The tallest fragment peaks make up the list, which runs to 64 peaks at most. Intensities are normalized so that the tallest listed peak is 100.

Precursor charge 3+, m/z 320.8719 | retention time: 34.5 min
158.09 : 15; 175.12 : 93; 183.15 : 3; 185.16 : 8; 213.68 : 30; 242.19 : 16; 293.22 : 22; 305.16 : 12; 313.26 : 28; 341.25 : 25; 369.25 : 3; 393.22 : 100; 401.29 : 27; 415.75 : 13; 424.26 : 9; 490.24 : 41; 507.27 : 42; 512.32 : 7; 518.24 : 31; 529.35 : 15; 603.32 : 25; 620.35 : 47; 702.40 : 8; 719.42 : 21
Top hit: LKVINAFR (confident, 99%)
PTMs: none
Molecular formula: C45H77N13O10
Theoretical neutral mass: 959.5916 Da
Precursor mass error: +2.3 ppm
Share of listed intensity explained: 77%
Backbone bonds with an ion: 6 of 7
Residues whose order the peaks leave open: A6-F7
Labelled peaks:
158.09 : 15 y1-NH3; 175.12 : 93 y1; 183.15 : 3 ?; 185.16 : 8 ?; 213.68 : 30 ?; 242.19 : 16 b2; 293.22 : 22 ?; 305.16 : 12 y2-NH3; 313.26 : 28 a3; 341.25 : 25 b3; 369.25 : 3 ?; 393.22 : 100 y3; 401.29 : 27 ?; 415.75 : 13 y7-NH3²⁺; 424.26 : 9 y7²⁺; 490.24 : 41 y4-NH3; 507.27 : 42 y4; 512.32 : 7 ?; 518.24 : 31 ?; 529.35 : 15 ?; 603.32 : 25 y5-NH3; 620.35 : 47 y5; 702.40 : 8 y6-NH3; 719.42 : 21 y6

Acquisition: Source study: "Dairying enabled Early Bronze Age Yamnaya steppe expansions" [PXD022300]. Ancient dental calculus from individuals of the western Eurasian steppe, from the Eneolithic to the Late Bronze Age, was analysed by shotgun palaeoproteomics. The aim was to detect dietary milk proteins and their animal source, and to test whether dairying began at the start of the Early Bronze Age. Each run is one individual's calculus extract. Peptides were produced with trypsin as the protease. For these measurements the instrument was Q Exactive HF.